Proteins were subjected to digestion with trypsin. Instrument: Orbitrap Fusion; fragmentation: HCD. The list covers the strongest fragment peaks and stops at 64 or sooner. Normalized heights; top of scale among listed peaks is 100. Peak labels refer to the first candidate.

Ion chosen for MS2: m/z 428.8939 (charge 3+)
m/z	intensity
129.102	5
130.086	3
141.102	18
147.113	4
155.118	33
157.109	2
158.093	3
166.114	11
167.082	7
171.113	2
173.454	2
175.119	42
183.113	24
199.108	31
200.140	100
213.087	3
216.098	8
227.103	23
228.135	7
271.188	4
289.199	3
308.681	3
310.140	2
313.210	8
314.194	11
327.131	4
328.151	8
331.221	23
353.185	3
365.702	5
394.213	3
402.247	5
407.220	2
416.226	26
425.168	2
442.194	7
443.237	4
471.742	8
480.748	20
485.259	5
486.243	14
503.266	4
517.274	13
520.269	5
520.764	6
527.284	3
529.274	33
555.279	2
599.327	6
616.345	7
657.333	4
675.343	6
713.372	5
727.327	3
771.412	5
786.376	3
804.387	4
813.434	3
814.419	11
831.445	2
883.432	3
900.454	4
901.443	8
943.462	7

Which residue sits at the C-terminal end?
Residue: arginine (R).

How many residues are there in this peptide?
Residues: 11.

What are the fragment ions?
y1 +R 175.119, y2 +R 331.221, y2^2 166.114, y4 +GD 503.266, y5^2 +I 308.681, y6^2 +N 365.702, y7 +T 831.445, y7^2 416.226, y8^2 +E 480.748, y9^2 +P 529.274, y9^3 353.185, b2 +NI 228.135, b5 +PET 555.279, y1-18 157.109, y1-17 158.093, y2-18 313.210, y2-17 314.194, y4-18 485.259, y4-17 486.243, y5-17 599.327, y6-17 713.372, y7-18 813.434, y7-17 814.419, y7-18^2 407.220, y8-17 943.462, y8-18^2 471.742, y9-18^2 520.269, y9-17^2 520.764, a2 200.140, a5 527.284, int(IG) 171.113, int(PE-28) 199.108, int(TN) 216.098, int(PE) 227.103, int(PET-18) 310.140, int(PET) 328.151, int(PETN) 442.194

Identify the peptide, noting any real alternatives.
NIPETNIGDRR
Estimated confidence: near certain, 99%
Could also be: none